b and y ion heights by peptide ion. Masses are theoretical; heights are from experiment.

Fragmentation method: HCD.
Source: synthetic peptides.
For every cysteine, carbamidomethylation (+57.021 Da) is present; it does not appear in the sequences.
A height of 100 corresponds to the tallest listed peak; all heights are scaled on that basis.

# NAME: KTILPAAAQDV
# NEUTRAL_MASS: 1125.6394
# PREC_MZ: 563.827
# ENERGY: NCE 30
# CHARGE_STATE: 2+
Peak m/z  rel. int. [%]  ion
118.086  33  y1
230.150  9  b2
233.113  94  y2
277.189  3  b5^2+
312.708  5  b6^2+
343.234  20  b3
348.226  19  b7^2+
361.172  19  y3
383.745  14  b8^2+
432.209  9  y4
447.774  2  b9^2+
456.318  100  b4
503.246  5  y5
505.287  5  b10^2+
553.371  5  b5
574.283  3  y6
624.408  33  b6
671.336  81  y7
695.445  84  b7
766.482  54  b8
784.420  8  y8
894.541  42  b9
1009.568  28  b10

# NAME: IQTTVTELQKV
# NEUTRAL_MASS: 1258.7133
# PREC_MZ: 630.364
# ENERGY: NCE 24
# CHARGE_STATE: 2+
Peak m/z  rel. int. [%]  ion
242.150  55  b2
246.181  13  y2
343.198  11  b3
374.240  4  y3
444.245  2  b4
487.324  4  y4
509.793  1  y9^2+
543.314  4  b5
571.824  2  b10^2+
573.822  8  y10^2+
616.366  5  y5
717.414  20  y6
773.404  3  b7
816.483  10  y7
886.488  2  b8
917.530  20  y8
1014.547  5  b9
1018.578  100  y9
1146.636  3  y10

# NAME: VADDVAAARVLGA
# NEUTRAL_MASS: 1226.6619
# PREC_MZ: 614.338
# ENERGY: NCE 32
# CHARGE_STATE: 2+
Peak m/z  rel. int. [%]  ion
147.076  6  y2
171.113  38  b2
260.160  4  y3
286.140  18  b3
401.167  47  b4
435.227  8  b9^2+
484.762  2  b10^2+
500.235  6  b5
515.330  9  y5
571.272  2  b6
586.367  22  y6
657.404  45  y7
728.441  100  y8
827.510  18  y9
869.448  6  b9
942.537  12  y10
968.516  7  b10
1057.564  27  y11
1081.600  3  b11
1128.601  9  y12

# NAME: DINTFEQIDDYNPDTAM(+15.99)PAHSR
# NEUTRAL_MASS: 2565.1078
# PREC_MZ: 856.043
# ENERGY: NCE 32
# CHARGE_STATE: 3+
Peak m/z  rel. int. [%]  ion
175.119  11  y1
229.118  39  b2
262.151  21  y2
284.154  4  y5^2+
343.161  22  b3
399.210  21  y3
443.714  5  y8^2+
444.209  27  b4
470.247  6  y4
501.227  2  y9^2+
549.753  42  y10^2+
567.300  100  y5
591.277  3  b5
606.775  11  y11^2+
688.307  6  y12^2+
714.335  22  y6
720.320  3  b6
745.820  4  y13^2+
785.372  15  y7
803.334  11  y14^2+
848.378  5  b7
859.876  9  y15^2+
886.420  24  y8
923.905  6  y16^2+
961.463  6  b8
988.426  8  y17^2+
1001.447  9  y9
1061.960  6  y18^2+
1076.490  2  b9
1098.500  82  y10
1196.505  2  b21^2+
1212.543  17  y11
1375.606  7  y12
1490.633  5  y13
1605.660  7  y14

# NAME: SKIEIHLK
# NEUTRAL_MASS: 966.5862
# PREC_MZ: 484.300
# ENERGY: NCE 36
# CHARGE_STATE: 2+
Peak m/z  rel. int. [%]  ion
147.113  26  y1
216.134  73  b2
260.197  26  y2
329.218  20  b3
354.706  5  b6^2+
397.256  59  y3
440.784  8  y7^2+
458.261  6  b4
510.340  36  y4
571.345  7  b5
639.382  58  y5
708.404  14  b6
752.466  100  y6
821.488  4  b7

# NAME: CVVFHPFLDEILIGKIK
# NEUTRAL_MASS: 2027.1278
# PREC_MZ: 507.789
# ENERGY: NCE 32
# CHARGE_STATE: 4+
Peak m/z  rel. int. [%]  ion
147.113  6  y1
260.106  29  b2
260.197  13  y2
279.702  13  y5^2+
322.155  1  b5^2+
336.244  9  y6^2+
359.175  11  b3
388.292  6  y3
444.215  4  b7^2+
445.313  94  y4
462.618  3  y12^3+
500.757  5  b8^2+
506.243  3  b4
508.305  7  y13^3+
558.271  28  b9^2+
558.397  100  y5
590.350  1  y15^3+
622.792  36  b10^2+
643.302  12  b5
671.481  49  y6
679.334  3  b11^2+
693.424  9  y12^2+
784.565  4  y7
887.423  7  b7
1000.507  5  b8
1028.635  1  y9
1115.534  10  b9
1244.577  33  b10
1357.661  4  b11

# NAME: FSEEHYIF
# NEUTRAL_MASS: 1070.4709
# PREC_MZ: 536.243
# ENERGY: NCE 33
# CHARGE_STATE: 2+
Peak m/z  rel. int. [%]  ion
166.086  100  y1
235.108  24  b2
279.170  10  y2
397.161  16  b6^2+
579.293  18  y4
630.252  75  b5
708.335  9  y5
793.315  94  b6
837.378  19  y6
906.399  30  b7
924.410  50  y7

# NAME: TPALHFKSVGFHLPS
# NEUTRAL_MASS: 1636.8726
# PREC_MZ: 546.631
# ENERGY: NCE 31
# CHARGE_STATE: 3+
Peak m/z  rel. int. [%]  ion
106.050  4  y1
199.108  7  b2
203.103  100  y2
270.145  7  b3
316.187  5  y3
383.229  3  b4
398.229  3  b7^2+
520.288  3  b5
559.803  1  y10^2+
593.324  2  b11^2+
628.333  4  y11^2+
657.336  3  y6
661.854  15  b12^2+
667.356  3  b6
684.875  2  y12^2+
718.396  11  b13^2+
720.393  6  y13^2+
756.404  1  y7
768.920  3  y14^2+
843.436  2  y8

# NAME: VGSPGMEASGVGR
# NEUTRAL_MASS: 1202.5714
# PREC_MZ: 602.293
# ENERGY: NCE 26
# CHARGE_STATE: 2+
Peak m/z  rel. int. [%]  ion
157.097  3  b2
232.140  3  y2
244.129  5  b3
388.230  3  y4
475.262  5  y5
480.732  100  y10^2+
524.248  24  y11^2+
529.244  2  b6
546.299  8  y6
552.759  2  y12^2+
658.286  1  b7
675.342  10  y7
806.383  6  y8
863.404  8  y9
960.457  13  y10
1047.489  1  y11
1104.510  3  y12

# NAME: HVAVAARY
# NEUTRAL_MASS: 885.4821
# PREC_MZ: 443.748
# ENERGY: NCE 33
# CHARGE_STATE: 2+
Peak m/z  rel. int. [%]  ion
182.081  2  y1
237.135  35  b2
290.166  8  y5^2+
308.172  2  b3
407.240  1  b4
409.219  1  y3
480.257  6  y4
579.325  11  y5
650.362  100  y6
749.430  38  y7

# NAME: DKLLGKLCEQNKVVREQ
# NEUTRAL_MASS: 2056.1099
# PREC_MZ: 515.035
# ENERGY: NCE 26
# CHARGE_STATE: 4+
Peak m/z  rel. int. [%]  ion
147.076  2  y1
244.129  13  b2
315.682  4  y5^2+
357.213  7  b3
379.730  1  y6^2+
384.753  2  b7^2+
432.220  4  y3
468.242  5  y11^3+
470.297  4  b4
500.780  4  y8^2+
509.617  9  b13^3+
527.319  1  b5
529.289  2  b9^2+
529.947  18  y13^3+
531.289  27  y4
565.302  3  y9^2+
567.642  49  y14^3+
593.318  1  b10^2+
605.337  100  y15^3+
630.357  17  y5
637.688  2  b16^3+
645.317  11  y10^2+
648.035  2  y16^3+
650.340  4  b11^2+
655.414  3  b6
701.859  11  y11^2+
714.387  5  b12^2+
794.417  9  y13^2+
850.959  2  y14^2+

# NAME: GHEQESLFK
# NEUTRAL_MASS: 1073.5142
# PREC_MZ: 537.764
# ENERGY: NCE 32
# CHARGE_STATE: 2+
Peak m/z  rel. int. [%]  ion
147.113  35  y1
195.088  100  b2
294.181  39  y2
324.130  26  b3
334.635  2  b6^2+
407.265  6  y3
452.189  7  b4
494.297  14  y4
509.254  28  y8^2+
581.231  11  b5
623.340  9  y5
668.263  16  b6
751.398  17  y6
781.348  18  b7
880.441  60  y7
928.416  7  b8

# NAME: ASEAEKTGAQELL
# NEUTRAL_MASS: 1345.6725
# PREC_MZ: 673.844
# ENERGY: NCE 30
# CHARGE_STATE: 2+
Peak m/z  rel. int. [%]  ion
132.102  47  y1
159.076  43  b2
245.186  63  y2
288.119  28  b3
359.156  31  b4
487.233  48  b10^2+
488.199  31  b5
551.754  49  b11^2+
608.296  9  b12^2+
616.294  11  b6
630.346  10  y6
845.400  25  b9
859.488  24  y8
973.458  34  b10
988.531  17  y9
1059.568  25  y10
1102.501  100  b11
1215.585  9  b12

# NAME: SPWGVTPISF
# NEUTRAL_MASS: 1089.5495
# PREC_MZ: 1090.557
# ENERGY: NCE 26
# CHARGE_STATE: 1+
Peak m/z  rel. int. [%]  ion
185.092  2  b2
253.118  2  y2
371.171  5  b3
428.193  12  b4
463.255  46  y4
527.261  33  b5
564.303  42  y5
628.309  100  b6
663.371  2  y6
720.393  7  y7
725.362  5  b7
838.446  30  b8
906.472  11  y8
925.478  18  b9
1003.525  4  y9